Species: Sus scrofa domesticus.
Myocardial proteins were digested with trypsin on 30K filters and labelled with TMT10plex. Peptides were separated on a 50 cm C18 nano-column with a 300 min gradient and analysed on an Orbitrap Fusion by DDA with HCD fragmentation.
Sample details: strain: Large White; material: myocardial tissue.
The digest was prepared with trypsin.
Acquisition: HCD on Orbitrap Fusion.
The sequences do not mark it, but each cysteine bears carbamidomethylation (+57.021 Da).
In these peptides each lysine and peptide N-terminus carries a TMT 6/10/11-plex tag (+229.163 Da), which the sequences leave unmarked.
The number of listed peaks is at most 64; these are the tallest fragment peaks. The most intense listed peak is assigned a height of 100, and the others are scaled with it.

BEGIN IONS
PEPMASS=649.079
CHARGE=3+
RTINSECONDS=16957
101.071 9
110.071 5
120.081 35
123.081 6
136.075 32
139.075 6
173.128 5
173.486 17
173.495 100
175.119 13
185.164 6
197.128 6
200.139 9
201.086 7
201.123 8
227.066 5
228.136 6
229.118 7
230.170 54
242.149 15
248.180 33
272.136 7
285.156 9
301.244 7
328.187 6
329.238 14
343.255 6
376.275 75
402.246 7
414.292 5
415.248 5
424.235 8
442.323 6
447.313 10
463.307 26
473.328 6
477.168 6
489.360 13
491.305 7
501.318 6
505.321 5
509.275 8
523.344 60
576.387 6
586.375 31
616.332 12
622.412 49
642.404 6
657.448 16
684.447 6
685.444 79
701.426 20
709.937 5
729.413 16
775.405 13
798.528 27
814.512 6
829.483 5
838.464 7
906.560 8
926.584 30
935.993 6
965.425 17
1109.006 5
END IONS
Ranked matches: {"VISGVLQLGNIVFK": "99%"}
Modifications: only the fixed ones | Calculated mass: 1944.2178 Da | Matched intensity: 48% | Stretches of unproven order: S3-G4, G9-I11
Peak identities: 101.071 Imm-Q | 120.081 Imm-F | 230.170 intact tag | 285.156 internal LGN | 301.244 a1 | 329.238 b1 | 376.275 y1 | 442.323 b2 | 523.344 y2 | 586.375 b4 | 622.412 y3 | 657.448 a5 | 685.444 b5 | 798.528 b6 | 906.560 y6 | 926.584 b7